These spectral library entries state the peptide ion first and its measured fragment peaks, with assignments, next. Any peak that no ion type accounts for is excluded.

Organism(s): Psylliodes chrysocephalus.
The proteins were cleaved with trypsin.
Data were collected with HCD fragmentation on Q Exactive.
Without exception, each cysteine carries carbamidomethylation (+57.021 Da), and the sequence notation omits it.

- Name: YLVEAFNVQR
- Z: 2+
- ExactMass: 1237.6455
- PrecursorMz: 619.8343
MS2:
> (86.10, 3018) (immonium L/I)
> (101.07, 421) (immonium Q)
> (102.06, 698) (immonium E)
> (120.08, 972) (immonium F)
> (136.08, 6450) (immonium Y)
> (175.12, 1678) (y1)
> (185.16, 2517) (internal LV-CO)
> (200.14, 173) (internal VQ-CO)
> (201.09, 347) (internal EA)
> (201.12, 921) (internal VE-CO)
> (213.16, 1122) (internal LV)
> (228.13, 195) (internal VQ)
> (229.12, 1646) (internal VE)
> (249.16, 10000) (a2)
> (277.15, 7817) (b2)
> (286.15, 203) (y2-NH3)
> (300.16, 609) (internal VEA)
> (303.18, 623) (y2)
> (376.22, 775) (b3)
> (402.24, 554) (y3)
> (505.27, 172) (b4)
> (516.29, 1249) (y4)
> (663.36, 2349) (y5)
> (734.39, 4087) (y6)
> (845.43, 335) (y7-H2O)
> (846.41, 171) (y7-NH3)
> (863.44, 5811) (y7)
> (962.51, 7354) (y8)
> (1075.58, 684) (y9)
Estimated confidence: 90%

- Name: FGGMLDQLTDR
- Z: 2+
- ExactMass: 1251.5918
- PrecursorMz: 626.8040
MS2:
> (101.07, 1665) (immonium Q)
> (120.08, 10000) (immonium F)
> (175.12, 3205) (y1)
> (205.10, 1229) (b2)
> (262.12, 3503) (b3)
> (391.19, 999) (y3)
> (632.34, 1463) (y5)
> (747.36, 3123) (y6)
> (749.33, 1942) (b7)
> (860.46, 2058) (y7)
> (991.47, 2013) (y8)
> (1048.51, 884) (y9)
> (1105.53, 1171) (y10)
Estimated confidence: 99%

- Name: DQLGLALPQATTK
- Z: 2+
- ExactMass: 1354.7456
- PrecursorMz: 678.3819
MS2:
> (129.10, 773) (y1-H2O)
> (143.12, 434) (internal LG-CO)
> (147.11, 586) (y1)
> (171.11, 644) (internal LG)
> (216.10, 793) (a2)
> (226.08, 773) (b2-H2O)
> (226.12, 453) (internal PQ)
> (227.07, 1249) (b2-NH3)
> (242.15, 668) (internal QL)
> (244.09, 10000) (b2)
> (284.20, 551) (internal LGL)
> (297.16, 704) (internal PQA)
> (349.21, 539) (y3)
> (355.23, 619) (internal LGLA)
> (357.18, 1257) (b3)
> (397.17, 1102) (b4-NH3)
> (414.20, 1616) (b4)
> (420.24, 695) (y4)
> (598.32, 622) (b6)
> (627.34, 544) (y6-H2O)
> (645.36, 7397) (y6)
> (758.44, 2107) (y7)
> (829.48, 3992) (y8)
> (942.56, 1086) (y9)
> (999.58, 4226) (y10)
> (1112.67, 1630) (y11)
Estimated confidence: 99%

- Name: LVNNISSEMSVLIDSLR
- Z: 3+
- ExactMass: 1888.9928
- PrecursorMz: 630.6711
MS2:
> (159.11, 1024) (internal SV-CO)
> (175.12, 1427) (y1)
> (185.16, 2537) (a2)
> (187.11, 868) (internal SV)
> (199.18, 1527) (internal LI-CO)
> (201.12, 564) (internal IS)
> (213.16, 1351) (b2)
> (227.17, 622) (internal LI)
> (228.13, 579) (internal NI)
> (229.09, 1055) (internal NN)
> (229.12, 493) (internal ID)
> (342.18, 903) (internal NNI)
> (375.23, 4204) (y3)
> (429.21, 425) (internal NNIS)
> (441.25, 1172) (b4)
> (490.26, 6675) (y4)
> (526.34, 460) (a5)
> (537.30, 688) (b5-NH3)
> (554.33, 2122) (b5)
> (603.35, 10000) (y5)
> (624.33, 448) (b6-NH3)
> (641.36, 448) (b6)
> (716.43, 9858) (y6)
> (815.50, 2067) (y7)
> (839.42, 630) (y15++)
> (840.41, 804) (b8-NH3)
> (857.44, 1306) (b8)
> (902.53, 2815) (y8)
> (1033.56, 729) (y9)
> (1057.50, 1389) (b10-H2O)
> (1075.50, 426) (b10)
Estimated confidence: 99%